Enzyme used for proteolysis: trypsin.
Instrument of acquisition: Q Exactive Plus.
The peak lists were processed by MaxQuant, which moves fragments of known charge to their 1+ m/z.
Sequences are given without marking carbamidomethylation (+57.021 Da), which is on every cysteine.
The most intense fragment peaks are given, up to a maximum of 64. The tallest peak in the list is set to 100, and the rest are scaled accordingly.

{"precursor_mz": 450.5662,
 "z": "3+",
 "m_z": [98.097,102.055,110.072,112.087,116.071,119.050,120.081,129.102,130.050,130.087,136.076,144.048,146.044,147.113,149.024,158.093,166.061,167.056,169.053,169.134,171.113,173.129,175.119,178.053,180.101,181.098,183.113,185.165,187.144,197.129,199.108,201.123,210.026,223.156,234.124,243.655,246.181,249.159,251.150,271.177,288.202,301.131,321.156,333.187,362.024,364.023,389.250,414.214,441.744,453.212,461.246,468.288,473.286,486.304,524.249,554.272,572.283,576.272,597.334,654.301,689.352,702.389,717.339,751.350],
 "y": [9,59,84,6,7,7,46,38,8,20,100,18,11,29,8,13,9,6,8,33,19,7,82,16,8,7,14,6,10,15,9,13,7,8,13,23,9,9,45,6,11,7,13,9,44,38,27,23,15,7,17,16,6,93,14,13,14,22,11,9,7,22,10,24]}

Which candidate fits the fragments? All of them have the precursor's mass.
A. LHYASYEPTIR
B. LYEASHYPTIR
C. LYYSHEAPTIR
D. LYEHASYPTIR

A (LHYASYEPTIR). b and y ions that find a matching peak: 8 for A, 5 for B, 5 for C and 5 for D.

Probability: 99%
Fragment assignments:
ion	m/z
y1	175.119
y2	288.202
y3	389.250
y4	486.304
y4^2	243.655
b2	251.150
b3	414.214
b5	572.283
y1-NH3	158.093
y2-NH3	271.177
y5-H2O	597.334
b4-H2O^2	234.124
b5-H2O	554.272
b6-H2O	717.339
a2	223.156
internal-PT-CO	171.113
internal-PT-H2O	181.098
internal-PT	199.108
internal-HY	301.131
E immonium	102.055
H immonium	110.072
R-NH3 immonium	112.087
Y immonium	136.076